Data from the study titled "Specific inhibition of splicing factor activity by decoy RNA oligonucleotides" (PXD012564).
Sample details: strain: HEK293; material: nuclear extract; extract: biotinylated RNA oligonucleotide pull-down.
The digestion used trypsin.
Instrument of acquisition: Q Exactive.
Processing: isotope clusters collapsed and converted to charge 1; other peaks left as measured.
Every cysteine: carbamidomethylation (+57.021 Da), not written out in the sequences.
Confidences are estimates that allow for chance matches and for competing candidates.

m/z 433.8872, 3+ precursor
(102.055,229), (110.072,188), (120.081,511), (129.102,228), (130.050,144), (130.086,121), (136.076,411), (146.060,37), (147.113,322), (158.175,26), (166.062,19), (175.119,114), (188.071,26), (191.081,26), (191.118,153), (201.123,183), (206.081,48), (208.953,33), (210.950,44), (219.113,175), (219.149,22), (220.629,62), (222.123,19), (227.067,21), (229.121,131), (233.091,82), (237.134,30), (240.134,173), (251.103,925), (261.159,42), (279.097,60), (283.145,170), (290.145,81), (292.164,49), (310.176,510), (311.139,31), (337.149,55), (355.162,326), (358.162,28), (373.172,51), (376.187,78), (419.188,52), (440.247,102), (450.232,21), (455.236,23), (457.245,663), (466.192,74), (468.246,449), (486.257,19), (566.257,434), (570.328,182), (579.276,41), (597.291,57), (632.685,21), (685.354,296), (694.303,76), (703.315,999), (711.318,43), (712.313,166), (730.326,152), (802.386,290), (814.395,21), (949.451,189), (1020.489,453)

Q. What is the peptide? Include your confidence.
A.
1. EKDLEDLFYK - 99%

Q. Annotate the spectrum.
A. 102.055 is a1, 120.081 is F immonium, 129.102 is y1-H2O, 130.086 is y1-NH3, 136.076 is Y immonium, 147.113 is y1, 240.134 is b2-H2O, 261.159 is internal-LF, 283.145 is internal-FY-CO, 292.164 is y2-H2O, 310.176 is y2, 311.139 is internal-FY, 355.162 is b3-H2O, 358.162 is internal-DLE, 373.172 is b3, 376.187 is internal-DLF, 455.236 is y7-H2O++, 457.245 is y3, 468.246 is b4-H2O, 486.257 is b4, 570.328 is y4, 597.291 is b5-H2O, 685.354 is y5, 712.313 is b6-H2O, 730.326 is b6, 814.395 is y6

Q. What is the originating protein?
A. Serine/arginine-rich splicing factor 9 (SRSF9, Q13242), residues 27 to 36.

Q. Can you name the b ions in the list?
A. b3, b4 and b6.

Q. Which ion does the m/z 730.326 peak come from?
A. The peak at m/z 730.326 belongs to b6, i.e. the first 6 residues (EKDLED), charge 1+.

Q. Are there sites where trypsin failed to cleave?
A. 1, C-terminal to K2.